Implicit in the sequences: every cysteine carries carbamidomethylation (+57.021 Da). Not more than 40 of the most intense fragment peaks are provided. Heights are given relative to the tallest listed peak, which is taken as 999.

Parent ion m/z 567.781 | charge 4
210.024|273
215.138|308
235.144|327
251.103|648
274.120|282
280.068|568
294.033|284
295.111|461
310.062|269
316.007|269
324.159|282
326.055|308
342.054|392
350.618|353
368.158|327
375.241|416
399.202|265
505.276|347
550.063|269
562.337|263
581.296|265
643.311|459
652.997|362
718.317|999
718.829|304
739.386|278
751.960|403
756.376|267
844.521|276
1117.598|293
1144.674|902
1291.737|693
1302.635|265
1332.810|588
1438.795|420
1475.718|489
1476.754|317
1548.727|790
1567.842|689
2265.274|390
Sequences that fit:
1. YMQDYEFFGDKILIRDSK	90%
Chemical formula: C104H154N24O31S; Theoretical neutral mass: 2267.0933 Da; Backbone bonds with an ion: 7 of 17; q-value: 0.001; Protein's organism: Saccharomyces cerevisiae; Neutral mass: 2267.095 Da; Order not shown by the fragments: Y1-M2, Q3-Y5, G9-K11, R15-K18
Fragment annotation:
210.024|273 "?"
215.138|308 "?"
235.144|327 "?"
251.103|648 "?"
274.120|282 "?"
280.068|568 "?"
294.033|284 "?"
295.111|461 "b2"
310.062|269 "?"
316.007|269 "?"
324.159|282 "?"
326.055|308 "?"
342.054|392 "?"
350.618|353 "?"
368.158|327 "?"
375.241|416 "?"
399.202|265 "?"
505.276|347 "y4"
550.063|269 "?"
562.337|263 "?"
581.296|265 "?"
643.311|459 "?"
652.997|362 "?"
718.317|999 "?"
718.829|304 "?"
739.386|278 "?"
751.960|403 "?"
756.376|267 "?"
844.521|276 "y7"
1117.598|293 "?"
1144.674|902 "y10"
1291.737|693 "y11"
1302.635|265 "?"
1332.810|588 "?"
1438.795|420 "y12"
1475.718|489 "?"
1476.754|317 "?"
1548.727|790 "?"
1567.842|689 "y13"
2265.274|390 "?"

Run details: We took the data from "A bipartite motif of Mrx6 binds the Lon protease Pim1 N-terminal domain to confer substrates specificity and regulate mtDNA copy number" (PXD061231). Derived from Saccharomyces cerevisiae. Sample conditions: material: mitochondria. The proteins had been digested by trypsin. What were the spectra measured on? impact II. Multiply charged fragments may be listed at their singly charged m/z, since the data were charge-deconvoluted.